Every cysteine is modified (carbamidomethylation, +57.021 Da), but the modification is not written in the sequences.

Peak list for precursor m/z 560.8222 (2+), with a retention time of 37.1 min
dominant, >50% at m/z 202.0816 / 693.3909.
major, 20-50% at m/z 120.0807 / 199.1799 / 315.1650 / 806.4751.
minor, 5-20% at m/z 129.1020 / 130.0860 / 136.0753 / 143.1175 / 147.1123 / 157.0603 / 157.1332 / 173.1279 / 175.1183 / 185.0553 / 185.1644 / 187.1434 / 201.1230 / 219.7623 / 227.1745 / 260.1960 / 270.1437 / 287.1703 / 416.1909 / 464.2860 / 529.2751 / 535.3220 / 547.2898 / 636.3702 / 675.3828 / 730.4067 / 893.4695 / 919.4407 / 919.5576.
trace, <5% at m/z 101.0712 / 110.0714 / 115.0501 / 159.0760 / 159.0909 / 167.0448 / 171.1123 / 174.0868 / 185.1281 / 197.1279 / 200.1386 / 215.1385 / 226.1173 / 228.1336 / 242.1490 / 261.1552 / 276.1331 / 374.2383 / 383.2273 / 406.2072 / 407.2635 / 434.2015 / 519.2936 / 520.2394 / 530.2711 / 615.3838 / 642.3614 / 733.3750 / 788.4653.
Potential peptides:
- SNILGTAGFIK (prob. 0.99)
PTMs: none | Calculated mass: 1119.6288 Da | Precursor error: +0.9 ppm | Cleavages seen: 9 of 10 | Precursor neutral mass: 1119.630 Da
Peak annotations: 202.0816 b2 | 693.3909 y7 | 806.4751 y8 | 199.1799 IL-CO internal | 315.1650 b3 | 120.0807 Imm-F | 129.1020 y1-H2O | 147.1123 y1 | 185.0553 b2-NH3 | 919.5576 y9 | 227.1745 IL internal | 464.2860 y4 | 260.1960 y2 | 287.1703 a3 | 143.1175 LG-CO internal | 130.0860 y1-NH3 | 535.3220 y5 | 636.3702 y6 | 675.3828 y7-H2O | 171.1123 LG internal | 200.1386 NI-CO internal | 407.2635 y3 | 174.0868 a2 | 788.4653 y8-H2O | 159.0760 GT internal | 228.1336 NI internal | 276.1331 AGF internal

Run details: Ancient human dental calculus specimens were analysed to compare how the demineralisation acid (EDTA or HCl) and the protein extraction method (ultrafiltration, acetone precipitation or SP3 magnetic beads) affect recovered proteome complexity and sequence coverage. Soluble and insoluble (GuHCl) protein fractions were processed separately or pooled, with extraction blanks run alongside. Conditions of this sample: organism: Homo sapiens; material: ancient dental calculus; protein fraction: insoluble (GuHCl). Digestion protease: trypsin.